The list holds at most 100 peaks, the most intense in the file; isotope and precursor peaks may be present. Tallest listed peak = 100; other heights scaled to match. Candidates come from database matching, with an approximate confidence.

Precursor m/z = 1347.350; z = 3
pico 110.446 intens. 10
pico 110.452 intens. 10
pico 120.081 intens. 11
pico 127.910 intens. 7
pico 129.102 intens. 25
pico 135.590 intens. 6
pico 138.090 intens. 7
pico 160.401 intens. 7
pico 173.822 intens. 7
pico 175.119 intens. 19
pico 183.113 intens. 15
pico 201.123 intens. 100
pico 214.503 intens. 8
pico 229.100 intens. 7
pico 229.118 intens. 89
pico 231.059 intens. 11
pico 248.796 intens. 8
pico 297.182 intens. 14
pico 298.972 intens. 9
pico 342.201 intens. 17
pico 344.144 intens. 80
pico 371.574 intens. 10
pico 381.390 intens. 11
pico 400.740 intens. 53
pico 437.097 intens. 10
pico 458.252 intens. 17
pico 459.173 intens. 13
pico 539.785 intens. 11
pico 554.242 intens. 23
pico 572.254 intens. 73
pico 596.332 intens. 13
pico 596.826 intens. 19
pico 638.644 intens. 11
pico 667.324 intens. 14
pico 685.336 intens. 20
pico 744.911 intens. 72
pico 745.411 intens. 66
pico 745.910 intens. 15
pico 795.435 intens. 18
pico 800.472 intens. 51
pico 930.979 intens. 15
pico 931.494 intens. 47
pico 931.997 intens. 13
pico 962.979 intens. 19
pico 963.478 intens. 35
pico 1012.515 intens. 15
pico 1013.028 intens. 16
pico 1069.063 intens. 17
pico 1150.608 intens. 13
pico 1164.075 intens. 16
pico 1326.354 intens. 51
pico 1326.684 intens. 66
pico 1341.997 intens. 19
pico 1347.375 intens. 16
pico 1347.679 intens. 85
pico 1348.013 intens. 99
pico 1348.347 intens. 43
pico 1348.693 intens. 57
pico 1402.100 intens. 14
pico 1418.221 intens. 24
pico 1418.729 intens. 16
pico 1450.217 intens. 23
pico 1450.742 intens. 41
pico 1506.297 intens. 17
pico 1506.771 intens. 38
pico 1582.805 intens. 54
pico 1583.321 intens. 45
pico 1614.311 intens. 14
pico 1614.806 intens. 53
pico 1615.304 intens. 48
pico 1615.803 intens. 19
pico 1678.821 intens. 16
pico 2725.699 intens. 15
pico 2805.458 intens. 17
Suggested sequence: DLIDDLKSELSGNFEQVIVGM(ox)MTPTVLYDVQELRR - possible, 50%; DLIDDLKSELSGNFEQVIVGMM(ox)TPTVLYDVQELRR - possible, 40%
Protein: Annexin A4 (ANXA4, P09525) | Position in protein: 63-97 | Protein's organism: Homo sapiens | Observed mass: 4039.028 Da
Peaks accounted for for the first candidate:
- immonium F, 120.081
- y1, 175.119
- a2, 201.123
- b2, 229.118
- internal-DD, 231.059
- b3, 342.201
- internal-IDD, 344.144
- y6(2+), 400.740
- y7(2+), 458.252
- y8(2+), 539.785
- b5-H2O, 554.242
- b5, 572.254
- y9(2+), 596.332
- b6-H2O, 667.324
- b6, 685.336
- y12(2+), 744.911
- y12(2+) M+1, 745.411
- y12(2+) M+2, 745.910
- y13(2+), 795.435
- y6, 800.472
- y16-CH4SO(2+), 930.979
- y16(2+), 962.979
- y16(2+) M+1, 963.478
- y17(2+), 1012.515
- y18(2+), 1069.063
- y28(2+), 1614.311

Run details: The sample was prepared from Homo sapiens. Cleavage enzyme: trypsin. These are HCD spectra.